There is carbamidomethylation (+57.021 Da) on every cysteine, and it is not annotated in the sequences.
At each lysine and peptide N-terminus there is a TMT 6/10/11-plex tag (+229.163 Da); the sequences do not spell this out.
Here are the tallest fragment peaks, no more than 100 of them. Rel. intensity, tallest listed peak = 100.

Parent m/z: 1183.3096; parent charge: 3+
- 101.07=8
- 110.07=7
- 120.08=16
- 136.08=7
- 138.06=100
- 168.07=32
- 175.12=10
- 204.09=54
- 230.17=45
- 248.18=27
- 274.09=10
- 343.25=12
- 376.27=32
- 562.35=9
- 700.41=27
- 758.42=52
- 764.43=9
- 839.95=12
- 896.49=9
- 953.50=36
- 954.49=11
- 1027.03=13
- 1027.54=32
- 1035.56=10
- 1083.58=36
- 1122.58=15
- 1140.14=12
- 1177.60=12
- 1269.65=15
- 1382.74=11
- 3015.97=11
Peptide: ILEDVKEDDYLNFILFSGDVTTWK 99%
Theoretical neutral mass: 3546.9106 Da
Mass error: -1.0 ppm
Matched intensity: 61%
Protein match: Inter-alpha-trypsin inhibitor heavy chain H3 (ITIH3, A0ABI8ADJ3)
Peak assignments: y1 376.27 | y2 562.35 | y4 764.43 | y7 1035.56 | y8 1122.58 | y9 1269.65 | y10 1382.74 | b1 343.25 | b4 700.41 | b9++ 758.42 | b10++ 839.95 | b11++ 896.49 | b12++ 953.50 | b13++ 1027.03 | b14++ 1083.58 | b15++ 1140.14 | prec-NH3+++ 1177.60 | F immonium 120.08 | Y immonium 136.08 | whole tag 230.17 | b13++ isotope 1027.54

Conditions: Sample origin: Felis catus. Recorded for this sample: material: serum. Enzyme used for proteolysis: trypsin. Run on Q Exactive.